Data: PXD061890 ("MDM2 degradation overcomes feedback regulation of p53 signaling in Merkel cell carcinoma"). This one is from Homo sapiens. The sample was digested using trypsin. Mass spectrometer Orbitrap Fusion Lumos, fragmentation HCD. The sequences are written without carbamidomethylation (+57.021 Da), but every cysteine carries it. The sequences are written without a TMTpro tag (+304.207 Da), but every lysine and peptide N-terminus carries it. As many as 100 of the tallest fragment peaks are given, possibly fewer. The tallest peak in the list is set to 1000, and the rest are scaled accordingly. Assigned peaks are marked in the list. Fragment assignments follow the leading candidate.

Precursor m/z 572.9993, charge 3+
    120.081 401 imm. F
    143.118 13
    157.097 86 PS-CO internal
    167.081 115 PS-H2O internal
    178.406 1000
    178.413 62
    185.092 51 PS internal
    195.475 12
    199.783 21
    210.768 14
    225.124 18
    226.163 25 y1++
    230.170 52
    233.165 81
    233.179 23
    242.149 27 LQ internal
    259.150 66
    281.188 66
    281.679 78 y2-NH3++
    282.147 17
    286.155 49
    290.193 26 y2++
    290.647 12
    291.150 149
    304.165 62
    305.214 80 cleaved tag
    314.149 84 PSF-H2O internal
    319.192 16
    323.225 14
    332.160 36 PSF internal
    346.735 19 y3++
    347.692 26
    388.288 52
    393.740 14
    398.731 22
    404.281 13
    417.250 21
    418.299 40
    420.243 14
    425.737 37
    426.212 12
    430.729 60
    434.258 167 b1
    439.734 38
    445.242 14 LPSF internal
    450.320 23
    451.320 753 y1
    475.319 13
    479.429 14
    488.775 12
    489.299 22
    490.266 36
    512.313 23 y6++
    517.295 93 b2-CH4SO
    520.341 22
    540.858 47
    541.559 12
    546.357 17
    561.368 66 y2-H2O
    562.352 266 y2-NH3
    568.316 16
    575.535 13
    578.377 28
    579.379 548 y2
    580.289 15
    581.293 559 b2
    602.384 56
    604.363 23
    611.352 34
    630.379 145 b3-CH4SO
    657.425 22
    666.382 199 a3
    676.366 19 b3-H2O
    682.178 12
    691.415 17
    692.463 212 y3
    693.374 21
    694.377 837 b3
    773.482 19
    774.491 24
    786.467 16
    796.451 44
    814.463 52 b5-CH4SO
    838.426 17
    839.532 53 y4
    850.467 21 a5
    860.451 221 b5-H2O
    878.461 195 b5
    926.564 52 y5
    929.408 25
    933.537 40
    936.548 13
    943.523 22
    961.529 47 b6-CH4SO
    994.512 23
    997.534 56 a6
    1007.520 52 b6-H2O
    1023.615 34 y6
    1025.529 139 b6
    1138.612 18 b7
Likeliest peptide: EM[Oxidation]LPSFLQK (prob. 0.99)
Explained intensity: 68% | Bond coverage: 8 of 8 | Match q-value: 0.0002 | Source protein: Oxysterol-binding protein-related protein 1 (OSBPL1A, Q9BXW6) | Neutral mass: 1715.976 Da